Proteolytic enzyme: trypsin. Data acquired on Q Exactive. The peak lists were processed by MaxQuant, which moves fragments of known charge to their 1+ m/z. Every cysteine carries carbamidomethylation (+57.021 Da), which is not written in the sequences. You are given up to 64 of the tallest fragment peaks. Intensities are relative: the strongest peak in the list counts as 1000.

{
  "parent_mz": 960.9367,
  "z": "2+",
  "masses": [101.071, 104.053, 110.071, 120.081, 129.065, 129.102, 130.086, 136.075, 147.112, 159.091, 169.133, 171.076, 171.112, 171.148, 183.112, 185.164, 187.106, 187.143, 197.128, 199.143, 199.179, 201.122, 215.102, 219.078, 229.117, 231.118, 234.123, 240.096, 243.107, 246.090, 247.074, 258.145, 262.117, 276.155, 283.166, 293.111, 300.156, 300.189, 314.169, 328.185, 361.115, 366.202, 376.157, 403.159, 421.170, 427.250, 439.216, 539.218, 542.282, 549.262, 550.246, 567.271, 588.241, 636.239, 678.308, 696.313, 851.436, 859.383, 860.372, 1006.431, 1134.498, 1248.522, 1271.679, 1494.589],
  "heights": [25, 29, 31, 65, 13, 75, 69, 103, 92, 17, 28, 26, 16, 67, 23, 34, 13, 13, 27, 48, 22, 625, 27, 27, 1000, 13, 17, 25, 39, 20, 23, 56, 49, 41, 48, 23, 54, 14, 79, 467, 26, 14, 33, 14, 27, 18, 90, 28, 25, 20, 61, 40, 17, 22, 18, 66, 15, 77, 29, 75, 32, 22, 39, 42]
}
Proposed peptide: DLVVDMNQFYEQYEK
Chance of being right: 0.99
Close rivals: none
PTMs: none; Chemical formula: C86H125N19O29S; Calculated monoisotopic mass: 1919.8611 Da; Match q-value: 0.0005
Peak annotations: 229.117 b(2); 201.122 a(2); 328.185 b(3); 136.075 imm Y; 147.112 y(1); 439.216 y(3); 314.169 VVD internal; 859.383 y(6); 129.102 y(1)-H2O; 1006.431 y(7); 130.086 y(1)-NH3; 171.148 VV-CO internal; 696.313 y(5); 120.081 imm F; 550.246 y(4)-NH3; 258.145 y(2)-H2O; 199.143 VV internal; 1494.589 y(11); 276.155 y(2); 567.271 y(4); 243.107 NQ internal; 1134.498 y(8); 104.053 imm M; 219.078 DM-CO internal; 421.170 YEQ internal; 215.102 VD internal; 361.115 DMN internal; 101.071 imm Q; 542.282 b(5); 293.111 YE internal; 247.074 DM internal; 1248.522 y(9); 549.262 y(4)-H2O; 246.090 MN internal; 427.250 b(4); 678.308 y(5)-H2O; 403.159 YEQ-H2O internal; 300.189 a(3); 187.106 VD-CO internal